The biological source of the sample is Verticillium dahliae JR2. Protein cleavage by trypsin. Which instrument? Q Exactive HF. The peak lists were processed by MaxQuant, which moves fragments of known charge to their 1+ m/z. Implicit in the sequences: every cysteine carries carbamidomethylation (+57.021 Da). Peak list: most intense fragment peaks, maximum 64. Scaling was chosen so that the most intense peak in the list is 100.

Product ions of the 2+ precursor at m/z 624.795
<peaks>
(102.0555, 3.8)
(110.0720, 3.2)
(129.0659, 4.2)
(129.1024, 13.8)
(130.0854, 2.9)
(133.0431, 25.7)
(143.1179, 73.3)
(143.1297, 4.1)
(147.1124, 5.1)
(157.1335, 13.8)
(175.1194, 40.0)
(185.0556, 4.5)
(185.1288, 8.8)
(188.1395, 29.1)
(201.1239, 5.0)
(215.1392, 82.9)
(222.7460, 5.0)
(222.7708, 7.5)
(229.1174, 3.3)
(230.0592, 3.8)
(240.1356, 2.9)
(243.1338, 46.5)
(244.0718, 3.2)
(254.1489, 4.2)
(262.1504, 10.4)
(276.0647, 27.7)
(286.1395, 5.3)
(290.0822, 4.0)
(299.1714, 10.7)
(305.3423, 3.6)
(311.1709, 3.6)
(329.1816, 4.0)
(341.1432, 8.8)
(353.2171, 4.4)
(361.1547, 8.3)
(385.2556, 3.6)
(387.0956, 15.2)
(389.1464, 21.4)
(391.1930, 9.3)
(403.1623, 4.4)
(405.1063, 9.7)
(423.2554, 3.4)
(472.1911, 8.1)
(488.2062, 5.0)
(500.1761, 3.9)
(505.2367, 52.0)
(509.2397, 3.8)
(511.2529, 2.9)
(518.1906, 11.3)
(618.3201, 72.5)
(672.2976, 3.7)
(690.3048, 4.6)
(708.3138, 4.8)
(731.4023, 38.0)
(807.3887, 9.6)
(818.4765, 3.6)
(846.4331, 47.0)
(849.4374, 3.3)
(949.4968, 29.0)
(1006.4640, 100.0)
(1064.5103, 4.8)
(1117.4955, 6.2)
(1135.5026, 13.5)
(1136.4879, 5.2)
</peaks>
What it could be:
- IECDIINTDR (secure)
Theoretical neutral mass: 1247.5816 Da | Explained intensity: 66% | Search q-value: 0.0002 | Order not fixed by the main ion series: T8-D9
Assignments: 102.0555 [Imm-E], 133.0431 [Imm-C(cam)], 175.1194 [y1], 201.1239 [DI-CO internal], 215.1392 [a2], 229.1174 [DI internal], 243.1338 [b2], 276.0647 [CD internal], 290.0822 [EC internal], 311.1709 [INT-H2O internal], 329.1816 [INT internal], 387.0956 [ECD-H2O internal], 389.1464 [CDI internal], 391.1930 [y3], 403.1623 [b3], 405.1063 [ECD internal], 488.2062 [y4-NH3], 500.1761 [b4-H2O], 505.2367 [y4], 518.1906 [b4], 618.3201 [y5], 731.4023 [y6], 846.4331 [y7], 1006.4640 [y8], 1117.4955 [y9-H2O], 1135.5026 [y9]